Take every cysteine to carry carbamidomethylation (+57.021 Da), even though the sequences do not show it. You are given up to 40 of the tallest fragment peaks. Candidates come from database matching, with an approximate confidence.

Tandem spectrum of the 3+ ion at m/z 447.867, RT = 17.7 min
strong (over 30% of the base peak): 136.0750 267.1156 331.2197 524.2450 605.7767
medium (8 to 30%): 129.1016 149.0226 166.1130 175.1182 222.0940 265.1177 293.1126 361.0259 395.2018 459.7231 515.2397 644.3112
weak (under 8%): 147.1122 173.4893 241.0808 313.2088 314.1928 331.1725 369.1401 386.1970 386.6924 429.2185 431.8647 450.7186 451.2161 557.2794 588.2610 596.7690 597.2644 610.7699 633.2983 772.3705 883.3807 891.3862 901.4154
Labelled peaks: y1 (175.1182); y2 (331.2197); y2++ (166.1130); y5++ (331.1725); y6++ (395.2018); y7++ (459.7231); y8++ (524.2450); y9++ (605.7767); y2-H2O (313.2088); y2-NH3 (314.1928); y3-NH3 (429.2185); y4-NH3 (557.2794); y5-NH3 (644.3112); y6-NH3 (772.3705); y6-H2O++ (386.1970); y6-NH3++ (386.6924); y7-NH3 (901.4154); y7-H2O++ (450.7186); y8-H2O++ (515.2397); y9-H2O++ (596.7690); y9-NH3++ (597.2644); a2 (267.1156); int. YE-CO (265.1177); int. YE (293.1126); immonium Y (136.0750); y7-H2O++ 13C (451.2161)
ID: MYEEQSQDRR (99%)
PTMs: none
Explained intensity: 80%
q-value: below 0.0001
From protein: E3 ubiquitin-protein ligase CBL-B (Cblb, Q3TTA7)
Position in protein: 132-141
Protein's organism: Mus musculus

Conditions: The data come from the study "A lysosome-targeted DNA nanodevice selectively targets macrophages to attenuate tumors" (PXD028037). Taxonomy: Mus musculus. enzyme=trypsin. The spectra come from Orbitrap Fusion Lumos, and fragmentation was by HCD.